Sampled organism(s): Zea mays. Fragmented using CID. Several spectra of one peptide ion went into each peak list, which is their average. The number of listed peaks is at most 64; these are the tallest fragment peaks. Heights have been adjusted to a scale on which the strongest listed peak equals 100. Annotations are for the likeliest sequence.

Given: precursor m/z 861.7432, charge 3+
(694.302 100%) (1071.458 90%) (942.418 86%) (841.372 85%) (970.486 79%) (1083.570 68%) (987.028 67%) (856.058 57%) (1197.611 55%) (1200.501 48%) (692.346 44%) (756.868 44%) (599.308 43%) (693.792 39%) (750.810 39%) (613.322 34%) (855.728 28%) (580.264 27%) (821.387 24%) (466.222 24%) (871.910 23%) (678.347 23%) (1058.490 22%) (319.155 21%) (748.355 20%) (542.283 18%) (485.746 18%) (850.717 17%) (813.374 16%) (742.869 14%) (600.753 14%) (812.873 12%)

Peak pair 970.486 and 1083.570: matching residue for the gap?
A difference of 113.084 is observed; it matches leucine or isoleucine (L/I), residue mass 113.084.

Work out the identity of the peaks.
319.16 y3; 466.22 y4; 580.26 y5; 694.30 y6; 841.37 y7; 942.42 y8; 1071.46 y9; 1200.50 y10; 600.75 y10++; 693.79 y11++; 750.81 y12++; 970.49 b9; 485.75 b9++; 1083.57 b10; 542.28 b10++; 1197.61 b11; 599.31 b11++; 692.35 b12++; 756.87 b13++; 821.39 b14++; 871.91 b15++; 748.36 b13-NH3++; 812.87 b14-NH3++; 855.73 parent-H2O+++; 856.06 parent-NH3+++; 813.37 b14-NH3++ iso1

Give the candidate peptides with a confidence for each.
* IAISHGYDIINWEETFNNFGDK - 0.99

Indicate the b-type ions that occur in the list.
b9, b10, b11, b12, b13, b14 and b15.

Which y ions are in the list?
y3, y4, y5, y6, y7, y8, y9, y10, y11 and y12.

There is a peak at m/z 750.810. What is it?
You are looking at y12++ at m/z 750.810, which corresponds to the last 12 residues (NWEETFNNFGDK), charge 2+.

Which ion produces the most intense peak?
For m/z 694.302, the assignment is y6: the last 6 residues (NNFGDK), charge 1+.